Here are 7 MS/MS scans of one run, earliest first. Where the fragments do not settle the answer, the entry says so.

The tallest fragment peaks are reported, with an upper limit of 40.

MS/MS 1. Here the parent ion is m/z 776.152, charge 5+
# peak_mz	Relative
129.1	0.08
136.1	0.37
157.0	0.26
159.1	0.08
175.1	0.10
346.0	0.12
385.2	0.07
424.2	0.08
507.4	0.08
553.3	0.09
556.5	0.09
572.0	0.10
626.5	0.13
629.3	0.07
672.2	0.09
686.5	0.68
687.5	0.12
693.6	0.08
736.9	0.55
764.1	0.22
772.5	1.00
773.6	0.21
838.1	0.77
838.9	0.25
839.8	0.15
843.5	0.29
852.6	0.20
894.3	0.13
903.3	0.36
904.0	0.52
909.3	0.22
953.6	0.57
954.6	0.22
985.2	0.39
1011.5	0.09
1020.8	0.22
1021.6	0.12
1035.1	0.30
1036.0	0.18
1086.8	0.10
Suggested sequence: AHHPLSGSPEENSSTATMAYMMATPARAEPSNSEASR isolated at M+3 - 90%
Fragment matches: 175.1 is y1 +R | 424.2 is y8^2 | 686.5 is y13^2 | 736.9 is y14^2 +T | 838.1 is y16^2 +MA | 903.3 is y17^2 +M | 985.2 is y18^2 +Y | 1020.8 is y19^2 +A | 346.0 is b3 +AHH | 556.5 is b5 +PL | 507.4 is b10^2 | 572.0 is b11^2 +E | 852.6 is b17^2 | 953.6 is b19^2 +MA | 1035.1 is b20^2 +Y | 157.0 is y1-H2O | 1011.5 is y19-H2O^2 | 385.2 is b8-H2O^2 | 672.2 is b13^2 or a7 | 136.1 is Imm-Y

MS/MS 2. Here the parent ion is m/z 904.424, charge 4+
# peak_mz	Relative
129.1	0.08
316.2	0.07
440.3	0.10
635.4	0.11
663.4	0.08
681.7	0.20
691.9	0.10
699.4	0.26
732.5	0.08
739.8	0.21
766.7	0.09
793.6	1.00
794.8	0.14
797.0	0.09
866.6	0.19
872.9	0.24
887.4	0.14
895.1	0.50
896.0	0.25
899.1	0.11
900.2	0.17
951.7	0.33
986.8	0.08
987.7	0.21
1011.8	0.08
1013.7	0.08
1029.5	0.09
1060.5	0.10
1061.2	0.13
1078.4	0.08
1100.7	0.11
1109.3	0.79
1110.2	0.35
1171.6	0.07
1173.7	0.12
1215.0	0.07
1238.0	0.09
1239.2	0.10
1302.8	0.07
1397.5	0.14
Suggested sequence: QRDHGEVGMEEEPFALGAEASNFQQEPIARDR isolated at M+1 - 90%
Fragment matches: 316.2 is y5^2 | 766.7 is y13^2 | 866.6 is y15^2 +AE | 895.1 is y16^2 +G | 951.7 is y17^2 +L | 986.8 is y18^2 +A | 1060.5 is y19^2 +F | 1109.3 is y20^2 +P | 739.8 is y20^3 | 1173.7 is y21^2 +E | 1238.0 is y22^2 +E | 1302.8 is y23^2 +E | 440.3 is b8^2 | 1397.5 is b12 | 699.4 is b12^2

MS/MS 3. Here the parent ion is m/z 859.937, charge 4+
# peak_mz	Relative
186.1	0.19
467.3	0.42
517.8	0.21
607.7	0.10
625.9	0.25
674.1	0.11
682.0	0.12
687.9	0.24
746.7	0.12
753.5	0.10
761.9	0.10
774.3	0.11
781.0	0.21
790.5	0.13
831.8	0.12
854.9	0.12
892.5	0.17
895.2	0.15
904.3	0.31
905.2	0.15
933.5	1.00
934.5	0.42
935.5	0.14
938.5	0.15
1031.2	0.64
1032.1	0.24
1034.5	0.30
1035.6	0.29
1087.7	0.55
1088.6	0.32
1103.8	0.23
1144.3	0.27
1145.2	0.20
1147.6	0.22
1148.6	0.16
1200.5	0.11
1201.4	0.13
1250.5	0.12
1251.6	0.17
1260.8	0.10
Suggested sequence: ADREKFTDSLSPGSSPLSQGLLLTPNSSTQSGR isolated at M+3 - 90%
Fragment matches: 933.5 is y9 | 467.3 is y9^2 | 1034.5 is y10 +T | 517.8 is y10^2 | 1147.6 is y11 +L | 1260.8 is y12 +L | 1250.5 is b11 | 625.9 is b11^2 | 746.7 is b14^2 +PGS | 895.2 is b17^2 +SPL | 938.5 is b18^2 +S | 1031.2 is b20^2 +QG | 1087.7 is b21^2 +L | 1144.3 is b22^2 +L | 1200.5 is b23^2 +L | 1251.6 is b24^2 +T | 687.9 is b20^3 or y13^2 | 854.9 is p-H2O^4 | 934.5 is y9 iso1 | 1148.6 is y11 iso1

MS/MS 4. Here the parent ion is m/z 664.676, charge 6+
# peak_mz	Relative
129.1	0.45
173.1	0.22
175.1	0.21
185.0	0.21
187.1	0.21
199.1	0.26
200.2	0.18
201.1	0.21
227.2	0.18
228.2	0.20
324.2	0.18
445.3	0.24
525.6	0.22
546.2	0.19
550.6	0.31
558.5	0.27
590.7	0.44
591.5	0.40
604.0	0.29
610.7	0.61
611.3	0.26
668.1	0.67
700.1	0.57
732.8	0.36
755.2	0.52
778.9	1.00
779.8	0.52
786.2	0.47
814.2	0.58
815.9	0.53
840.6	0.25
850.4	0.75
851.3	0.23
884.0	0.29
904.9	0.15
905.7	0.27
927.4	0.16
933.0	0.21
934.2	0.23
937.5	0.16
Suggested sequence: ATNPSEHTVILAVVSQASDDHEEASVLPLLHAGFNRR isolated at M+2 - 85%
Fragment matches: 175.1 is y1 +R | 445.3 is y3 +NR | 904.9 is y16^2 | 755.2 is y20^3 | 778.9 is y21^3 +A | 850.4 is y23^3 +SQ | 173.1 is b2 +AT | 937.5 is b9

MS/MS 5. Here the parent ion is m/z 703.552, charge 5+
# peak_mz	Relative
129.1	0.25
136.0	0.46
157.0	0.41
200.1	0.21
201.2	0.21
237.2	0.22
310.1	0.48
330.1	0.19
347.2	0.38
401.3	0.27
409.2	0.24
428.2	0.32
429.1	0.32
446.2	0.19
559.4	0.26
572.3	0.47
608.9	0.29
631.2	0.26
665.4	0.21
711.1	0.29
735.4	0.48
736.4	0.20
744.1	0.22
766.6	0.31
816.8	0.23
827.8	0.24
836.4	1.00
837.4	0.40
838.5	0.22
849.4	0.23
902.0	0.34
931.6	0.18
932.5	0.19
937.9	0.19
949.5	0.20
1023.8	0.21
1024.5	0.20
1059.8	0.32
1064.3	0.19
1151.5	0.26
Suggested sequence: QAFVAGGAGSGEPPHVPHHISDVLSDITYYVYK isolated at M+2 - 90%
Fragment matches: 310.1 is y2 +YK | 409.2 is y3 +V | 572.3 is y4 +Y | 735.4 is y5 +Y | 836.4 is y6 +T | 949.5 is y7 +I | 1151.5 is y9 +SD | 827.8 is y21^3 | 200.1 is b2 +QA | 347.2 is b3 +F | 446.2 is b4 +V | 631.2 is b7 +AGG | 816.8 is b25^3 | 129.1 is y1-H2O | 932.5 is y7-NH3 | 330.1 is b3-NH3 | 428.2 is b4-H2O | 136.0 is Imm-Y | 736.4 is y5 iso1 | 837.4 is y6 iso1

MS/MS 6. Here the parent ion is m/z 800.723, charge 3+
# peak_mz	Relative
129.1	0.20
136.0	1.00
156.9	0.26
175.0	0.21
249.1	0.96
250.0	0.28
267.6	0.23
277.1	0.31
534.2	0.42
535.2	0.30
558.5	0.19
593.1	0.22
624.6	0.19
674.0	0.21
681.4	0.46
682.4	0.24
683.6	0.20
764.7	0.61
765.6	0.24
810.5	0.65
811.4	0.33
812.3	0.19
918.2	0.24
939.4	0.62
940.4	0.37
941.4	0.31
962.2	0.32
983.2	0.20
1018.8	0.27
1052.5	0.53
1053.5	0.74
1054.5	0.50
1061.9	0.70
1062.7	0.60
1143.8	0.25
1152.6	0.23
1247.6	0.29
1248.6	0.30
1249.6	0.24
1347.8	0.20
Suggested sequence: LYSLSVDHFN[Deamidated]AVLEEFPMMR isolated at M+1 - 80%; or LYSLSVDHFNAVLEEFPMMR isolated at M+2 - 10%
The 1 Da shift has two readings: isotope or deamidation.
Fragment matches, assuming the first: 175.0 is y1 +R | 534.2 is y4 +PMM | 267.6 is y4^2 | 681.4 is y5 +F | 810.5 is y6 +E | 939.4 is y7 +E | 1052.5 is y8 +L | 962.2 is y16^2 | 1018.8 is y17^2 +L | 1061.9 is y18^2 +S | 1143.8 is y19^2 +Y | 277.1 is b2 +LY | 1248.6 is b11 | 624.6 is b11^2 | 1347.8 is b12 +V | 249.1 is a2 | 136.0 is Imm-Y | 682.4 is y5 iso1 | 940.4 is y7 iso1 | 1249.6 is b11 iso1

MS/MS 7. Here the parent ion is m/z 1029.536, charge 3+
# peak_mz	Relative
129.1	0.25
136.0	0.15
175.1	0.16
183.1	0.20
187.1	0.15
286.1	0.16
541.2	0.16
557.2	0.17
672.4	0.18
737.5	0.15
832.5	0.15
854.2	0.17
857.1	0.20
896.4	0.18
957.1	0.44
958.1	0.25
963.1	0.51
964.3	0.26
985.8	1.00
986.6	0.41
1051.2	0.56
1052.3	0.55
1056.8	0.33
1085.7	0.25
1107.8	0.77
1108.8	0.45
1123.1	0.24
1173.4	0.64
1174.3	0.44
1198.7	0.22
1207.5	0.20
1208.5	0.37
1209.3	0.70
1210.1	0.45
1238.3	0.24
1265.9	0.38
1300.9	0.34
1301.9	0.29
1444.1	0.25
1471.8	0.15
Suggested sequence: EAPGMALAMLMGSLNVTPLGMLSRPVCGIR isolated at M+1 - 90%
Fragment matches: 175.1 is y1 +R | 857.1 is y16^2 | 957.1 is y18^2 +SL | 1051.2 is y20^2 +MG | 1107.8 is y21^2 +L | 1173.4 is y22^2 +M | 1208.5 is y23^2 +A | 1300.9 is y25^2 +AL | 557.2 is b6 | 985.8 is y19^2 or b10

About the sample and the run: Sample origin: Mus musculus. The study seeks binding partners of the synaptic protein CTNND2 (delta-catenin) in developing synapses. Synaptic membrane fractions from postnatal day 15 mouse brains were immunoprecipitated with an anti-CTNND2 antibody or control rabbit IgG, and the bound proteins were identified by LC-MS/MS. Brain subcellular fractionation gave CHAPS-solubilised synaptic membranes; co-IP used anti-CTNND2 or IgG cross-linked to protein G magnetic beads; on-bead trypsin/LysC digestion; C18 StageTip desalting; LC-MS/MS on an Orbitrap Fusion. Recorded for this sample: strain: Swiss; material: brain synaptic membrane fraction; time: postnatal day 15. The protease here was trypsin. Spectra were acquired by HCD fragmentation; the instrument was Orbitrap Fusion. Fragment masses are of low resolution, good to about 0.5 m/z.